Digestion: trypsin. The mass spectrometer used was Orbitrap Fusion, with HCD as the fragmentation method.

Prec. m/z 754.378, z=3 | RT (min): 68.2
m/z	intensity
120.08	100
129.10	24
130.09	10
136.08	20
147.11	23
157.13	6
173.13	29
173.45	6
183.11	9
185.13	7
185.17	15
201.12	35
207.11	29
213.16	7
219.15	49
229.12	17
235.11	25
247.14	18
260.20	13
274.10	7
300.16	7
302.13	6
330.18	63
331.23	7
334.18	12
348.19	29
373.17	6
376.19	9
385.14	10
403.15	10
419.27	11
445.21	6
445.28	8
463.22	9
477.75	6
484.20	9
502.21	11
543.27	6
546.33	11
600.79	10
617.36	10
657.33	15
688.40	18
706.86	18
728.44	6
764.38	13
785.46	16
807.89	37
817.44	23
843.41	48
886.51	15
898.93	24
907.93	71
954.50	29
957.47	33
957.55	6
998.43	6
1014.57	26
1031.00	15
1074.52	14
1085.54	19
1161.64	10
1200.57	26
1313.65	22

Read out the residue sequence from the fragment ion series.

In neutral form, the 3+ precursor at m/z 754.378 has a mass of 2260.112 Da.

Stepping through the y ions from the C-terminus, beginning from water plus a proton (19.018):
y1 147.11: +128.09 = K
y2 260.20: +113.09 = L/I
y3 331.23: +71.03 = A
y4 445.28: +114.05 = N
y5 546.33: +101.05 = T
y6 617.36: +71.03 = A
y7 688.40: +71.04 = A
y8 817.44: +129.04 = E
y9 954.50: +137.06 = H
y10 1085.54: +131.04 = M
y11 1200.57: +115.03 = D
y12 1313.65: +113.08 = L/I
Between the last y ion and the whole peptide (MH+): 947.47 = unidentified residues

Stepping through the b ions from the N-terminus, beginning from a proton (1.007):
b2 201.12: +200.11 = tentatively L/I + S, or T + V, order unknown
b3 348.19: +147.07 = F

Across the two ladders, b 348.19 to the complement of y 1313.65: 600.29 = unidentified residues

Together the steps give [200.11 Da]F[600.29 Da]LDMHEAATNALK, with each open stretch written as its mass. Each L may be isoleucine.

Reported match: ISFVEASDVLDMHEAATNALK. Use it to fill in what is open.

- IS: calculated 200.116, observed 200.11
- VEASDV: calculated 600.276, observed 600.29
Peptide mass: 2260.105 Da (calculated).

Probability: 0.99
Interpreted peaks: 120.08 [imm(F)], 129.10 [y1-H2O], 130.09 [y1-NH3], 147.11 [y1], 157.13 [internal-AL-CO], 173.13 [a2], 183.11 [b2-H2O], 185.13 [internal-AL], 185.17 [internal-VL-CO], 201.12 [b2], 207.11 [internal-SF-CO], 213.16 [internal-VL], 219.15 [internal-FV-CO], 229.12 [internal-VE], 235.11 [internal-SF], 247.14 [internal-FV], 260.20 [y2], 274.10 [internal-ASD], 300.16 [internal-VEA], 302.13 [internal-SDV], 330.18 [b3-H2O], 331.23 [y3], 334.18 [internal-SFV], 348.19 [b3], 373.17 [internal-ASDV], 376.19 [internal-FVE], 403.15 [internal-EASD], 445.28 [y4], 463.22 [internal-SFVE], 477.75 [y9²⁺], 543.27 [y10²⁺], 546.33 [y5], 600.79 [y11²⁺], 617.36 [y6], 657.33 [y12²⁺], 688.40 [y7], 706.86 [y13²⁺], 764.38 [y14²⁺], 807.89 [y15²⁺], 817.44 [y8], 843.41 [y16²⁺], 898.93 [y17-H2O²⁺], 907.93 [y17²⁺], 954.50 [y9], 957.47 [y18²⁺], 1031.00 [y19²⁺], 1074.52 [y20²⁺], 1085.54 [y10], 1200.57 [y11], 1313.65 [y12]